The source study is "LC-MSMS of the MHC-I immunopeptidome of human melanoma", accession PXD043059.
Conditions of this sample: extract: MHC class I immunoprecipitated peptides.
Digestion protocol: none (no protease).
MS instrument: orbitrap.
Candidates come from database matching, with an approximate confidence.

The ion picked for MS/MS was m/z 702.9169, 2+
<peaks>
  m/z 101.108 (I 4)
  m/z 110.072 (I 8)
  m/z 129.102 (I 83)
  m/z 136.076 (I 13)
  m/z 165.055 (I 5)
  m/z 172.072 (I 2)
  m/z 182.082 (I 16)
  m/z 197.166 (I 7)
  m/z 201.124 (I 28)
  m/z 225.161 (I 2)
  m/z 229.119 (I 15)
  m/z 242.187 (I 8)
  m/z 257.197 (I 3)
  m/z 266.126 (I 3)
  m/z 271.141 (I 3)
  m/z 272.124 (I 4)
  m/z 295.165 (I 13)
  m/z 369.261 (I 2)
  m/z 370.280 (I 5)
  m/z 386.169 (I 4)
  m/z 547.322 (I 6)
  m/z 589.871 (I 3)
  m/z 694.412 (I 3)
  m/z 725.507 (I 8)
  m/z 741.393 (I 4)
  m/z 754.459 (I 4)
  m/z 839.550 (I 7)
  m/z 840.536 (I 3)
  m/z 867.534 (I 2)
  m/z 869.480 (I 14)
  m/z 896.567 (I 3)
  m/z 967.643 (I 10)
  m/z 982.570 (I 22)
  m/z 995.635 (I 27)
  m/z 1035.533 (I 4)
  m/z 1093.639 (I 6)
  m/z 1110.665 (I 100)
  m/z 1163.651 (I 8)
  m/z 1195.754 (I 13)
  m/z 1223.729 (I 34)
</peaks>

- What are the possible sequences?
  KIKKGGLNGVDIY - 0.99

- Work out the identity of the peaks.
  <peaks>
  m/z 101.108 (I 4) a1
  m/z 110.072 (I 8) ?
  m/z 129.102 (I 83) ?
  m/z 136.076 (I 13) immonium Y
  m/z 165.055 (I 5) ?
  m/z 172.072 (I 2) int NG
  m/z 182.082 (I 16) y1
  m/z 197.166 (I 7) ?
  m/z 201.124 (I 28) int DI-CO
  m/z 225.161 (I 2) b2-NH3
  m/z 229.119 (I 15) int DI
  m/z 242.187 (I 8) b2
  m/z 257.197 (I 3) int KK
  m/z 266.126 (I 3) ?
  m/z 271.141 (I 3) int NGV
  m/z 272.124 (I 4) int GVD
  m/z 295.165 (I 13) y2
  m/z 369.261 (I 2) ?
  m/z 370.280 (I 5) b3
  m/z 386.169 (I 4) int NGVD
  m/z 547.322 (I 6) b11-NH3++
  m/z 589.871 (I 3) ?
  m/z 694.412 (I 3) p-NH3++
  m/z 725.507 (I 8) b7
  m/z 741.393 (I 4) ?
  m/z 754.459 (I 4) ?
  m/z 839.550 (I 7) b8
  m/z 840.536 (I 3) ?
  m/z 867.534 (I 2) ?
  m/z 869.480 (I 14) ?
  m/z 896.567 (I 3) b9
  m/z 967.643 (I 10) a10
  m/z 982.570 (I 22) ?
  m/z 995.635 (I 27) b10
  m/z 1035.533 (I 4) y10
  m/z 1093.639 (I 6) b11-NH3
  m/z 1110.665 (I 100) b11
  m/z 1163.651 (I 8) y11
  m/z 1195.754 (I 13) a12
  m/z 1223.729 (I 34) b12
</peaks>

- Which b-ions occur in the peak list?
  b2, b3, b7, b8, b9, b10, b11 and b12.

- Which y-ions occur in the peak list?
  y1, y2, y10 and y11.

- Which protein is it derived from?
  Low-density lipoprotein receptor (LDLR, P01130), residues 541 to 553.

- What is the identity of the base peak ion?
  m/z 1110.665, ion b11, the first 11 residues (KIKKGGLNGVD), charge 1+.